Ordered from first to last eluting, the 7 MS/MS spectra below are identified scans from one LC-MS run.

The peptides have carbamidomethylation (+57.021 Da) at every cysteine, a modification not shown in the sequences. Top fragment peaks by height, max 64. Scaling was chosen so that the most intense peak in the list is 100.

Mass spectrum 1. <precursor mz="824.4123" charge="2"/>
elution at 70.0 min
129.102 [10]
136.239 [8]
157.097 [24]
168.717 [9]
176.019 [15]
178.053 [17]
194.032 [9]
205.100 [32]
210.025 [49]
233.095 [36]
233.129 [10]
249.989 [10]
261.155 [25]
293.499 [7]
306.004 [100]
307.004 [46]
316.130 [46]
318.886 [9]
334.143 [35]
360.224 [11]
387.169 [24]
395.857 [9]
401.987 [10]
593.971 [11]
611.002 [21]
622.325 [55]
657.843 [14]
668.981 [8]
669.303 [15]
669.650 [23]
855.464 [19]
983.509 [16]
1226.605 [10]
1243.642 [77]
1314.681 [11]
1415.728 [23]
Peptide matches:
1. TMTAPYQSAHSLVNK	very high, 99%
Annotation: 129.10 y1-H2O, 205.10 a2, 233.10 b2, 261.16 y2, 316.13 b3-H2O, 334.14 b3, 360.22 y3, 387.17 b4-H2O, 622.33 y11++, 657.84 y12++, 855.46 y8, 1226.61 y11-NH3, 1243.64 y11, 1314.68 y12, 1415.73 y13

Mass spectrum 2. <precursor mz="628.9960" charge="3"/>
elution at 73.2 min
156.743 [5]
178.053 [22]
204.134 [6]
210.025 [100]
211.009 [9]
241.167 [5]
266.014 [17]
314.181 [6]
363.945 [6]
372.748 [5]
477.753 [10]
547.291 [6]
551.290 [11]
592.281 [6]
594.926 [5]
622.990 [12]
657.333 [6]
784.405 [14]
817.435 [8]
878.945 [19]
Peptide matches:
1. KPTRWDFHDIEKQGK	high, 90%
Annotation: 204.13 y2, 314.18 y3-H2O, 477.75 y8++, 551.29 y9++, 592.28 b9++, 622.99 parent-H2O+++, 784.41 b6, 817.44 y7, 878.95 y14++

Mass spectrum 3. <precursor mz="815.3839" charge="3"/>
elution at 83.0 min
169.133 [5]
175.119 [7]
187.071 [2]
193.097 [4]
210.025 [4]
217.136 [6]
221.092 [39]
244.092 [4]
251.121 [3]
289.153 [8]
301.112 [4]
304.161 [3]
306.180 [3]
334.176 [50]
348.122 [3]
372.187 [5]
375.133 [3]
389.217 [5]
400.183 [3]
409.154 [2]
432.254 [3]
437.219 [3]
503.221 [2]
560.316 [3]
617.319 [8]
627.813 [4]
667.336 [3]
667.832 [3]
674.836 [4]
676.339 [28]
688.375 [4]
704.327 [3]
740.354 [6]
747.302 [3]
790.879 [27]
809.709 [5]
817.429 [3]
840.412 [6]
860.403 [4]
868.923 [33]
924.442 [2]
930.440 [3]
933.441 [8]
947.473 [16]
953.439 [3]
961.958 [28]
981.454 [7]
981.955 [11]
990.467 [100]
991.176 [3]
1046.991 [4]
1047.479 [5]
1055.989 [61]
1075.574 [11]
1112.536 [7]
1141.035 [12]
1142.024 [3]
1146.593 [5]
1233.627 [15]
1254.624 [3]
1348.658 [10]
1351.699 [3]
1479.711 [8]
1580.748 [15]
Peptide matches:
1. YGLMGGEGVTMDSAKMQQQKER	very high, 99%
Annotation: 175.12 y1, 187.07 internal-GE, 193.10 a2, 221.09 b2, 244.09 internal-GGE, 301.11 internal-GGEG, 304.16 y2, 306.18 a3, 334.18 b3, 348.12 internal-TMD, 375.13 internal-MGGE, 432.25 y3, 560.32 y4, 617.32 y10++, 674.84 y11++, 688.38 y5, 704.33 y19+++, 740.35 y12++, 747.30 b8-H2O, 790.88 y13++, 809.71 parent-NH3+++, 840.41 y14++, 860.40 y15-NH3++, 868.92 y15++, 924.44 y16-H2O++, 930.44 y7-NH3, 933.44 y16++, 947.47 y7, 953.44 y17-NH3++, 961.96 y17++, 981.45 y18-H2O++, 981.96 y18-NH3++, 990.47 y18++, 1046.99 y19-H2O++, 1047.48 y19-NH3++, 1055.99 y19++, 1075.57 y8, 1112.54 y20++, 1141.04 y21++, 1146.59 y9, 1233.63 y10, 1348.66 y11, 1479.71 y12, 1580.75 y13

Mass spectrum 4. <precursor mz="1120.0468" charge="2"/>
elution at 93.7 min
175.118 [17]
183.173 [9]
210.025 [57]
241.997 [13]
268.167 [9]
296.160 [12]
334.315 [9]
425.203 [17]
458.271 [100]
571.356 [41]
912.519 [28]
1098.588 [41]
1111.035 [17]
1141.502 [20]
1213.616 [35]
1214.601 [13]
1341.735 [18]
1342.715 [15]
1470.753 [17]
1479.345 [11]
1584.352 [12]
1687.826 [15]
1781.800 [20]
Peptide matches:
1. (pyro)-QALEQSEEKDGEGNAVLPVSR	very high, 99%
Annotation: 175.12 y1, 268.17 a3, 296.16 b3, 425.20 b4, 458.27 y4, 571.36 y5, 912.52 y9, 1098.59 y11, 1111.04 parent-H2O++, 1141.50 b10, 1213.62 y12, 1470.75 y14

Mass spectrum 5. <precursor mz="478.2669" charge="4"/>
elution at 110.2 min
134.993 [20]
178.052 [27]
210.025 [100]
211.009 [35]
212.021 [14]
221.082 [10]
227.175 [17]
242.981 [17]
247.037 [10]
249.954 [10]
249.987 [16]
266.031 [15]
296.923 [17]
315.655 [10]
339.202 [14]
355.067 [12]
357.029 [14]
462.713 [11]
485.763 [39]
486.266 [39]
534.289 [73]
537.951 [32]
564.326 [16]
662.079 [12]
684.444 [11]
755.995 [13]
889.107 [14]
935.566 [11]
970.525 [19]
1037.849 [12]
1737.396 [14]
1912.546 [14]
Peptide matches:
1. LIFPLQMPPATHKFNR	high, 90%
Annotation: 227.18 b2, 339.20 internal-PLQ, 485.76 y8++, 486.27 y8++ 13C, 534.29 y9++, 564.33 y4, 970.53 y8

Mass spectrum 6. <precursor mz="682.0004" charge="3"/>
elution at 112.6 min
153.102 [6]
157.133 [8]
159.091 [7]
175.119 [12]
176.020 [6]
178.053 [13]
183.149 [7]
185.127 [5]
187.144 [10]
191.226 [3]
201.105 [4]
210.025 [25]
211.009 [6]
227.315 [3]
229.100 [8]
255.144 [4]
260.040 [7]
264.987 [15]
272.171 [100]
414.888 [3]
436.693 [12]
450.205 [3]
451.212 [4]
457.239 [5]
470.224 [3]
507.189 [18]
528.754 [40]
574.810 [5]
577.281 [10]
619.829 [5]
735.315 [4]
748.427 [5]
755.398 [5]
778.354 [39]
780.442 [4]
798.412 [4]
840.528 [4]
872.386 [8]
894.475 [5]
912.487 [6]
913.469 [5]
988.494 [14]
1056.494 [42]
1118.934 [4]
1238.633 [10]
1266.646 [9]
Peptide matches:
1. AIHRYNWDPLPMYDPR	high, 90%
Annotation: 157.13 a2, 159.09 Imm-W, 175.12 y1, 185.13 b2, 201.11 internal-PM-CO, 229.10 internal-PM, 255.14 y2-NH3, 272.17 y2, 507.19 internal-PMYD, 528.75 b8++, 577.28 b9++, 755.40 b6, 778.35 y6, 988.49 y8, 1056.49 b8, 1266.65 b10

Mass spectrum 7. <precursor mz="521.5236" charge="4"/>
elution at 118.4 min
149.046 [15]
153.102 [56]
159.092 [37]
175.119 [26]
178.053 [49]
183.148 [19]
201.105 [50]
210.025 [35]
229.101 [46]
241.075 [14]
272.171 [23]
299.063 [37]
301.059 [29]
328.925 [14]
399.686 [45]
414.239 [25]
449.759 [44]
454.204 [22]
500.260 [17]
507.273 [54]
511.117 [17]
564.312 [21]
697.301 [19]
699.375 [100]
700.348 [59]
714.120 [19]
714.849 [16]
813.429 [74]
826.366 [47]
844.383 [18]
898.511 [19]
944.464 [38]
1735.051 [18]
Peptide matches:
1. EGERWWILDAKGEQLPR	high, 90%
Annotation: 159.09 Imm-W, 175.12 y1, 272.17 y2, 414.24 y7++, 449.76 y8++, 454.20 b4-H2O, 507.27 y9++, 699.38 y6, 826.37 b6-H2O, 844.38 b6, 898.51 y8

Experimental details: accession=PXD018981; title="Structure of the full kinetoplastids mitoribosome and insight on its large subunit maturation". The study's record names Leishmania tarentolae and Trypanosoma cruzi cruzi. The sample was digested using trypsin. What were the spectra measured on? Q Exactive.